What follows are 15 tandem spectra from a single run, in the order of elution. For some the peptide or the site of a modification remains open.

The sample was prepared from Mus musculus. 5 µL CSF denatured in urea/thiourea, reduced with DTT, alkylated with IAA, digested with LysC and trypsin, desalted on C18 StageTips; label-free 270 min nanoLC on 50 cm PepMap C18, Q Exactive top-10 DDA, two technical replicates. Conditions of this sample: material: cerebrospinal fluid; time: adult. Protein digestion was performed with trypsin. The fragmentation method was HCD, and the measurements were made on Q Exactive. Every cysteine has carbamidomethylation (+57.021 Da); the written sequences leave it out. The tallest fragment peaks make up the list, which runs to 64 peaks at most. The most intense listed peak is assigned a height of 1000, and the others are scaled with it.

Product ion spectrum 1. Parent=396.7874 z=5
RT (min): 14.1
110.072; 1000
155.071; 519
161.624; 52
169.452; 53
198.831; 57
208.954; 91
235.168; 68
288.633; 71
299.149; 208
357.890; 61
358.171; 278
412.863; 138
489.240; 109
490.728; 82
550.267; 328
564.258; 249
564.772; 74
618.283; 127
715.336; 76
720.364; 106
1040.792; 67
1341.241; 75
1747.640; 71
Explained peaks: 489.24 = y4 | 618.28 = y5 +E | 715.34 = y6 +P | 358.17 = y6++ | 490.73 = b8++ | 564.26 = b9++ +F | 110.07 = Imm-H
Hits:
* RRPESCHGFHPEENAR via the M+1 peak, strong, 90%
Modified residues: only the fixed ones
Bond coverage: 5 of 15

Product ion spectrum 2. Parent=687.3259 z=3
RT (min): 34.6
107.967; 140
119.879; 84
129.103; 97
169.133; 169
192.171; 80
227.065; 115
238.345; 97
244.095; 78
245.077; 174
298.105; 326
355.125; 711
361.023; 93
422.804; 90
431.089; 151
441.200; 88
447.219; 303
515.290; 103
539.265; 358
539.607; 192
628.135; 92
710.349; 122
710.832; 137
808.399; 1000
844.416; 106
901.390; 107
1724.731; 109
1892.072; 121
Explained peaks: 447.22 = y4 | 710.35 = y13++ | 808.40 = y15++ +PV | 245.08 = b2 +ED | 129.10 = y1-H2O | 227.07 = b2-H2O | 298.11 = b3-H2O | 355.13 = b4-H2O | 244.10 = internal-NE | 441.20 = internal-PVED
Hits:
* EDAGAPVEDSQGQTKVGNEK via the M+1 peak, weak, 60%
* anything else, weak, 40%

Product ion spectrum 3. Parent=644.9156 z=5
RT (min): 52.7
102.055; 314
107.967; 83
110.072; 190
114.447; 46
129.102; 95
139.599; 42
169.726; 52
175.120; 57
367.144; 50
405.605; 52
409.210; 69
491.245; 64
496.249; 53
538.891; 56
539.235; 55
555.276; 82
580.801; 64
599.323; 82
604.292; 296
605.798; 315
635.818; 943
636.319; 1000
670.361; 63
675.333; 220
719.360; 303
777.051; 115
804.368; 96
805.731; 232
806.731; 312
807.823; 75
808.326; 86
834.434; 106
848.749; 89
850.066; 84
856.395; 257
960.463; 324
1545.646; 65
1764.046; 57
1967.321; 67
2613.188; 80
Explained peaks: 175.12 = y1 +R | 599.32 = y5 | 670.36 = y6 +A | 491.25 = y9++ +SSH | 555.28 = y10++ +Q | 605.80 = y11++ +T | 719.36 = y14++ +GGL | 960.46 = y20++ | 805.73 = y25+++ | 848.75 = y26+++ +E | 604.29 = b6 | 675.33 = b7 +A | 804.37 = b8 +E | 102.06 = Imm-E | 110.07 = Imm-H
Hits:
* KTSTDAAESSALHPEAGGAGGLTQSSHAAQQPR via the M+2 peak, strong, 90%
Modified residues: none
Bond coverage: 11 of 32

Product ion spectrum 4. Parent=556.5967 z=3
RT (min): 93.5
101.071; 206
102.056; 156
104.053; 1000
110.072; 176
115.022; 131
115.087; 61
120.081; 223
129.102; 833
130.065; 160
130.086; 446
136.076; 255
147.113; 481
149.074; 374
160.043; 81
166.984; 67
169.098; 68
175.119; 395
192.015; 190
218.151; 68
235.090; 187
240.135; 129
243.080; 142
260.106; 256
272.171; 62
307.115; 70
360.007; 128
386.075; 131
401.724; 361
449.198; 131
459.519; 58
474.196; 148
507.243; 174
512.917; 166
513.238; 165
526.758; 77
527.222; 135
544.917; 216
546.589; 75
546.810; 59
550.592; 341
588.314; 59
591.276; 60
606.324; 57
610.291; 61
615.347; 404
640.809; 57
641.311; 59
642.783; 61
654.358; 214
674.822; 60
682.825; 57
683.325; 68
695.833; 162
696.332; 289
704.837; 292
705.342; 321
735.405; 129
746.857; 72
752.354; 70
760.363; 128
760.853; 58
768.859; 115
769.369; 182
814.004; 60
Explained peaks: 175.12 = y1 +R | 615.35 = y5 | 591.28 = y10++ | 640.81 = y11++ +V | 704.84 = y12++ +Q | 768.86 = y13++ +Q | 512.92 = y13+++ | 260.11 = b2 +MQ | 695.83 = y12-H2O++ | 696.33 = y12-NH3++ | 760.36 = y13-NH3++ | 243.08 = b2-NH3 | 550.59 = prec-H2O+++ | 101.07 = Imm-Q | 102.06 = Imm-E | 104.05 = Imm-M | 641.31 = y11++ M+1 | 705.34 = y12++ M+1
Hits:
* MQQVEASLQPETLR + a calcium ion in place of two protons (+37.947 Da) (site open), weak, 40%
* anything else, weak, 60%

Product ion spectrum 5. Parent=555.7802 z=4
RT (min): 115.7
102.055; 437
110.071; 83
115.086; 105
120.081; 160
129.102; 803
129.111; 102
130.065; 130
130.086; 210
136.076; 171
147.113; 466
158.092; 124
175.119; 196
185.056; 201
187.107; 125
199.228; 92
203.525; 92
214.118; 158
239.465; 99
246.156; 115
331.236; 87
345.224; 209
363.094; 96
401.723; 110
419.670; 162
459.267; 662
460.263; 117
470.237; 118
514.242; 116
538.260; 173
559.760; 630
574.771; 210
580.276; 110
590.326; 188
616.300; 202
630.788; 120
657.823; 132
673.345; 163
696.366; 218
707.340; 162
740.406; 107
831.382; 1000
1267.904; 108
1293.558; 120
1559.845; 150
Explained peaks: 175.12 = y1 +R | 246.16 = y2 +A | 345.22 = y3 +V | 459.27 = y4 +N | 559.76 = b8++ | 616.30 = b9++ +I | 831.38 = b13++ | 158.09 = y1-NH3 | 102.06 = Imm-E | 120.08 = Imm-F
Hits:
* FRNNRWEDILSDDVNVAR via the M+1 peak, strong, 90%
Modified residues: none
Bond coverage: 7 of 17

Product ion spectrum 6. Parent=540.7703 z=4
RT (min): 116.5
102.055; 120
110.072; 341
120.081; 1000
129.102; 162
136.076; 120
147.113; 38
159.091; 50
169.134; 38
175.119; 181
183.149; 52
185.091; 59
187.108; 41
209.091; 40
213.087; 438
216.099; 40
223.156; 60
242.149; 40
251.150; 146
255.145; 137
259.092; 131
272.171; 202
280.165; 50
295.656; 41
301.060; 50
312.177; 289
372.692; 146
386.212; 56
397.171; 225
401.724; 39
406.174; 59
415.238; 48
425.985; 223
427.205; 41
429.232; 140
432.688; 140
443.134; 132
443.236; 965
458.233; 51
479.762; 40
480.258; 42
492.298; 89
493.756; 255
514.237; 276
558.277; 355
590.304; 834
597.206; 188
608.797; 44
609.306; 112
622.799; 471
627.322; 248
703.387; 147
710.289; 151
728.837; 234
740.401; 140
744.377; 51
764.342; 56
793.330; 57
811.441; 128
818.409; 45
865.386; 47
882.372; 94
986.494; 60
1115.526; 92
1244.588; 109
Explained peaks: 175.12 = y1 +R | 272.17 = y2 +P | 386.21 = y3 +N | 443.24 = y4 +G | 590.30 = y5 +F | 295.66 = y5++ | 703.39 = y6 +L | 818.41 = y7 +D | 458.23 = y8++ +P | 251.15 = b2 +HL | 492.30 = b4 +QL | 744.38 = b6 +HD | 372.69 = b6++ | 429.23 = b7++ +L | 986.49 = b8 +E | 493.76 = b8++ | 558.28 = b9++ +E | 1244.59 = b10 +E | 622.80 = b10++ | 728.84 = b12++ +PD | 255.15 = y2-NH3 | 514.24 = y9-NH3++ | 223.16 = a2 | 185.09 = internal-PD-CO | 213.09 = internal-PD | 242.15 = internal-LQ | 259.09 = internal-EE | 102.06 = Imm-E | 110.07 = Imm-H | 120.08 = Imm-F
Hits:
* HLQLHDLEEEPDLFGNPR via the M+1 peak, very strong, 99%
Modified residues: none
Bond coverage: 14 of 17

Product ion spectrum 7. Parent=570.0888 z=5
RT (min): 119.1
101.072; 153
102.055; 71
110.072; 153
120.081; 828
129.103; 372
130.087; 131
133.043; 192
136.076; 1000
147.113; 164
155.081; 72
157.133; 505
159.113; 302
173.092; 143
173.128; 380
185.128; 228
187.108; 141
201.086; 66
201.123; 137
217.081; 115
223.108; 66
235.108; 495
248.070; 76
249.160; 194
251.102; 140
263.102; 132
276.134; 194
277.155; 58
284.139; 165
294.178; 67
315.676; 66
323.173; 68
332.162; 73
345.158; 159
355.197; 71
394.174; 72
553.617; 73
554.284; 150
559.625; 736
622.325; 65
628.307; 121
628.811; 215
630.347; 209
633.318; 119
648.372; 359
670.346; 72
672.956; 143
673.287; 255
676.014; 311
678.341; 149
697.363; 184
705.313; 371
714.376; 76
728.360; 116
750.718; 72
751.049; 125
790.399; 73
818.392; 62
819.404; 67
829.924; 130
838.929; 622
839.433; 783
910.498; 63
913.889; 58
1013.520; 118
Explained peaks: 147.11 = y1 +K | 394.17 = y3 +SC | 554.28 = y9++ | 633.32 = y11++ +GT | 697.36 = y12++ +K | 790.40 = y13++ +W | 838.93 = y14++ +P | 559.63 = y14+++ | 1013.52 = y17++ +YSV | 676.01 = y17+++ | 185.13 = b2 +AL | 345.16 = b3 +C | 819.40 = b14++ | 129.10 = y1-H2O | 130.09 = y1-NH3 | 829.92 = y14-H2O++ | 157.13 = a2 | 159.11 = internal-SV-CO | 173.13 = internal-SL-CO | 187.11 = internal-SV | 201.12 = internal-SL | 223.11 = internal-YS-CO | 235.11 = internal-SF | 248.07 = internal-CS | 249.16 = internal-IY-CO | 251.10 = internal-YS | 276.13 = internal-FQ | 277.16 = internal-IY | 284.14 = internal-PW | 101.07 = Imm-Q | 110.07 = Imm-H | 120.08 = Imm-F | 133.04 = Imm-C(cam) | 136.08 = Imm-Y | 839.43 = y14++ M+1
Hits:
* ALCSFQIYSVPWKGTHSLTKFSCK via the M+1 peak, strong, 85%
* anything else, very weak, 15%
Modified residues: only the fixed ones
Bond coverage: 11 of 23

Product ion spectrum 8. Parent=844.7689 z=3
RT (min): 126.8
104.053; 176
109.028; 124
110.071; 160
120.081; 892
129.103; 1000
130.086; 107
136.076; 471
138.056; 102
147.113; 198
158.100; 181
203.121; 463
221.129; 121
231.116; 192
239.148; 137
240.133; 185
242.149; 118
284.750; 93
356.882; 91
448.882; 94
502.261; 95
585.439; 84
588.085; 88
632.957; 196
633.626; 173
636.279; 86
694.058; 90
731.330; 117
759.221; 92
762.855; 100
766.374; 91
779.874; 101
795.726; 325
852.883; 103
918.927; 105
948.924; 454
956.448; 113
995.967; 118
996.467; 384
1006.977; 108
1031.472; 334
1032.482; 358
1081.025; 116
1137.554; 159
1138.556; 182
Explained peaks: 147.11 = y1 +K | 766.37 = y6 | 995.97 = y17++ | 1031.47 = y18++ +A | 1081.03 = y19++ +V | 1137.55 = y20++ +L | 129.10 = y1-H2O | 130.09 = y1-NH3 | 239.15 = b2-H2O | 240.13 = b2-NH3 | 120.08 = b2-H2O++ | 104.05 = Imm-M | 136.08 = Imm-Y | 996.47 = y17++ M+1
Hits:
* KQLVAGVNYFLDVEMGRTTCTK via the M+2 peak, strong, 90%
Modified residues: only the fixed ones
Bond coverage: 6 of 21

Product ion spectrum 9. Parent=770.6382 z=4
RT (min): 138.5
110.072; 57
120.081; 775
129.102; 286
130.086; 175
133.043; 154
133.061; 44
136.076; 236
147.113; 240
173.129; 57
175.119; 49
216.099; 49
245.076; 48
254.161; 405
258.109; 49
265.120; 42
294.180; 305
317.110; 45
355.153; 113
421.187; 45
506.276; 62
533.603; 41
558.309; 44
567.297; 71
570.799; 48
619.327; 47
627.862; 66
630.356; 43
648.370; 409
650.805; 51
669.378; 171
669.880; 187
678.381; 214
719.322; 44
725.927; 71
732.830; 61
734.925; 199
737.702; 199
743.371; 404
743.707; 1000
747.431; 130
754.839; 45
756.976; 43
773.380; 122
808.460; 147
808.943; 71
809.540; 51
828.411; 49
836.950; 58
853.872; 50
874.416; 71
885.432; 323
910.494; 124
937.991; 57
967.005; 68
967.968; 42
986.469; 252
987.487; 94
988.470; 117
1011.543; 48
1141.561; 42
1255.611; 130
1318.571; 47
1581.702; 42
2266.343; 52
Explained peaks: 147.11 = y1 +K | 294.18 = y2 +F | 567.30 = y4 +CL | 828.41 = y6 +NF | 885.43 = y7 +G | 986.47 = y8 +T | 809.54 = b8 | 627.86 = b12++ | 678.38 = b13++ +T | 734.93 = b14++ +L | 808.46 = b15++ +F | 558.31 = b16+++ +G | 129.10 = y1-H2O | 130.09 = y1-NH3 | 669.38 = b13-H2O++ | 669.88 = b13-NH3++ | 725.93 = b14-H2O++ | 317.11 = internal-GGSD | 421.19 = internal-FCL | 120.08 = Imm-F | 133.04 = Imm-C(cam)
Hits:
* AARVKAVLTSQETLFGGSDCTGNFCLFK via the M+2 peak, strong, 90%
Modified residues: only the fixed ones
Bond coverage: 12 of 27

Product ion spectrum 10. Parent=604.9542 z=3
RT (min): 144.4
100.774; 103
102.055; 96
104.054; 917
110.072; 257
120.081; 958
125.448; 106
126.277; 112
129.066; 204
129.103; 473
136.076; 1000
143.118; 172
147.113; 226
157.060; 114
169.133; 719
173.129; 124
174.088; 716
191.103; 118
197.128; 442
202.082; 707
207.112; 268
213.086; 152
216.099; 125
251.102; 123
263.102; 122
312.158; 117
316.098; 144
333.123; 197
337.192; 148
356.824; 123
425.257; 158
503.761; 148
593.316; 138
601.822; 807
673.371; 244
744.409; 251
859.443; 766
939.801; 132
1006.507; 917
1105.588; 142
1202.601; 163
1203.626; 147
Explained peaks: 425.26 = y3 +HLR | 673.37 = y5 +TF | 337.19 = y5++ | 744.41 = y6 +A | 859.44 = y7 +D | 1006.51 = y8 +F | 503.76 = y8++ | 1105.59 = y9 +V | 601.82 = y10++ +P | 202.08 = b2 +NS | 333.12 = b3 +M | 593.32 = y10-NH3++ | 316.10 = b3-NH3 | 174.09 = a2 | 169.13 = internal-PV-CO | 197.13 = internal-PV | 213.09 = internal-DP | 263.10 = internal-FD | 312.16 = internal-DPV | 104.05 = Imm-M | 110.07 = Imm-H | 120.08 = Imm-F | 136.08 = Imm-Y
Hits:
* NSMYDPVFDATFHLR, very strong, 99%
Modified residues: none
Error: +5.9 ppm
Bond coverage: 9 of 14

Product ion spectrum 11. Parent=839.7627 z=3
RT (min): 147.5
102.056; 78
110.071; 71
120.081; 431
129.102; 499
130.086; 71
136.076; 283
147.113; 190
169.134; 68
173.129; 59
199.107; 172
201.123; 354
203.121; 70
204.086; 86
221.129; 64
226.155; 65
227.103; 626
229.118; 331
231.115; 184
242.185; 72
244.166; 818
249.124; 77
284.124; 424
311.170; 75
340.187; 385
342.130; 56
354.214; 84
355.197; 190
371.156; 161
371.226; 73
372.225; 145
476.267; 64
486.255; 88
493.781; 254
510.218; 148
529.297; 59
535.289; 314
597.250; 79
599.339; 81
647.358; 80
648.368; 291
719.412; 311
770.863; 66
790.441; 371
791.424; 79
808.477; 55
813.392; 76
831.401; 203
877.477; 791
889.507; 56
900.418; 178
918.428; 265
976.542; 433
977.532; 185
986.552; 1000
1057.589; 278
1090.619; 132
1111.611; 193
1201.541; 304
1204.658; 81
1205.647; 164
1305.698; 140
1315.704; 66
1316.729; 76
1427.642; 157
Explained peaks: 147.11 = y1 +K | 244.17 = y2 +P | 372.23 = y3 +Q | 535.29 = y4 +Y | 648.37 = y5 +L | 719.41 = y6 +A | 790.44 = y7 +A | 877.48 = y8 +S | 976.54 = y9 +V | 1315.70 = y12 +PEL | 231.12 = b2 +VM | 831.40 = b9 | 918.43 = b10 +S | 1201.54 = b13 +PAD | 1427.64 = b15 +PE | 129.10 = y1-H2O | 130.09 = y1-NH3 | 226.16 = y2-H2O | 354.21 = y3-H2O | 355.20 = y3-NH3 | 791.42 = y15-NH3++ | 813.39 = b9-H2O | 900.42 = b10-H2O | 203.12 = a2 | 173.13 = internal-LS-CO | 199.11 = internal-PE-CO | 201.12 = internal-LS | 227.10 = internal-PE | 284.12 = internal-PAD | 340.19 = internal-PEL | 342.13 = internal-DPE | 371.16 = internal-SPAD | 371.23 = internal-LVSA | 510.22 = internal-PADPE | 102.06 = Imm-E | 136.08 = Imm-Y
Hits:
* VMASGSGQLSPADPELVSAALYQPK via the M+1 peak, very strong, 99%
Modified residues: none
Bond coverage: 14 of 24

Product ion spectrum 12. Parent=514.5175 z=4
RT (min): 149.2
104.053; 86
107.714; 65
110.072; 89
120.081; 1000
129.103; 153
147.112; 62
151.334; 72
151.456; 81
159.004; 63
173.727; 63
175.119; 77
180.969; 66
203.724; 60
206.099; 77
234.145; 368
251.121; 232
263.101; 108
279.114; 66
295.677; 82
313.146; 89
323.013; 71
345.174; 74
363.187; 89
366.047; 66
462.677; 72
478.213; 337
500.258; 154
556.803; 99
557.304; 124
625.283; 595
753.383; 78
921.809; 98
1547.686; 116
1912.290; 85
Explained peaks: 147.11 = y1 +K | 234.15 = y2 +S | 363.19 = y3 +E | 478.21 = y4 +D | 625.28 = y5 +F | 313.15 = y5++ | 279.11 = b2 +MF | 500.26 = b8++ | 556.80 = b9++ +L | 129.10 = y1-H2O | 345.17 = y3-H2O | 251.12 = a2 | 263.10 = internal-FD | 104.05 = Imm-M | 110.07 = Imm-H | 120.08 = Imm-F | 557.30 = b9++ M+1
Hits:
* MFDKQHVLLFAVFDESK via the M+1 peak, very strong, 99%
Modified residues: none
Bond coverage: 8 of 16

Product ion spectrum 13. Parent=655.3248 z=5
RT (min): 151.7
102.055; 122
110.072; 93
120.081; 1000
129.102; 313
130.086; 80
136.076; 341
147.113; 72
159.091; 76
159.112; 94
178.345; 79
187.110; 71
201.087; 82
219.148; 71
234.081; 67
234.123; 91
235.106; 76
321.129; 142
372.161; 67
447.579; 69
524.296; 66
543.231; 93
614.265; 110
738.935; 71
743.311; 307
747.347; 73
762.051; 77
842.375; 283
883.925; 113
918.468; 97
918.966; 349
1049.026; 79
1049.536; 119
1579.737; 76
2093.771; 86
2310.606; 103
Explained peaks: 147.11 = y1 +K | 918.47 = y16++ | 1049.03 = y18++ +NF | 543.23 = b4 | 614.27 = b5 +A | 743.31 = b6 +E | 372.16 = b6++ | 842.38 = b7 +V | 129.10 = y1-H2O | 130.09 = y1-NH3 | 201.09 = internal-AE | 235.11 = internal-FS | 102.06 = Imm-E | 110.07 = Imm-H | 120.08 = Imm-F | 136.08 = Imm-Y | 918.97 = y16++ M+1 | 1049.54 = y18++ M+1
Hits:
* NHYQAEVFSVNFAESEEAKKVINDFVEK via the M+1 peak, strong, 85%
* anything else, very weak, 15%
Modified residues: none
Bond coverage: 7 of 27

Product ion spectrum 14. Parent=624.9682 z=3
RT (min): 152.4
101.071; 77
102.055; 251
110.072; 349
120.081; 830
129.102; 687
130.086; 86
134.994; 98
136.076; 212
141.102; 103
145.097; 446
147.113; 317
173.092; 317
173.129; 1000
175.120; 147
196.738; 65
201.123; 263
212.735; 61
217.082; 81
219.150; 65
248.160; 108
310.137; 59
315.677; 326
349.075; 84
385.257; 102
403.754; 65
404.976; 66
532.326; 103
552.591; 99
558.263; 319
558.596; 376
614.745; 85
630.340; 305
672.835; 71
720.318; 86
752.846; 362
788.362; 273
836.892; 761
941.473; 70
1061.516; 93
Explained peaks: 175.12 = y1 +R | 385.26 = y3 +PL | 532.33 = y4 +F | 672.84 = y11++ | 752.85 = y12++ +C | 788.36 = y13++ +A | 836.89 = y14++ +P | 558.26 = y14+++ | 201.12 = b2 +SI | 173.13 = a2 | 101.07 = Imm-Q | 102.06 = Imm-E | 120.08 = Imm-F | 558.60 = y14+++ M+1
Hits:
* SIPACTDFEVAQFPLR with a sodium ion in place of a proton (+21.982 Da); the site is not settled, weak, 40%
* anything else, weak, 60%

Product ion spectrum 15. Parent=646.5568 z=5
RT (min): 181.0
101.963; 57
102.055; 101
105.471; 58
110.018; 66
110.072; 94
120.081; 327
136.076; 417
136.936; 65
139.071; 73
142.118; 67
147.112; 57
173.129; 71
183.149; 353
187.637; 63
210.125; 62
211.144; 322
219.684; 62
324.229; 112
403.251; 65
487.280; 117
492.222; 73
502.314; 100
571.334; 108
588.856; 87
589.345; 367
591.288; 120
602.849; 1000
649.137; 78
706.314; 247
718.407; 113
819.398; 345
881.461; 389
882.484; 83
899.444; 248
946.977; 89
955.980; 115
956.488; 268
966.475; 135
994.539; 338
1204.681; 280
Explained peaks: 147.11 = y1 +K | 718.41 = y6 | 881.46 = y7 +Y | 994.54 = y8 +L | 1204.68 = y10 +PL | 602.85 = y10++ | 403.25 = b3 +FRV | 502.31 = b4 +V | 589.35 = b5 +S | 899.44 = b15++ | 955.98 = b16++ +L | 571.33 = b5-H2O | 946.98 = b16-H2O++ | 183.15 = internal-PL-CO | 211.14 = internal-PL | 324.23 = internal-LIP | 102.06 = Imm-E | 110.07 = Imm-H | 120.08 = Imm-F | 136.08 = Imm-Y | 956.49 = b16++ M+1
Hits:
* FRVVSLDENFHPLNELIPLLYIQDSKK via the M+1 peak, strong, 90%
Modified residues: none
Bond coverage: 10 of 26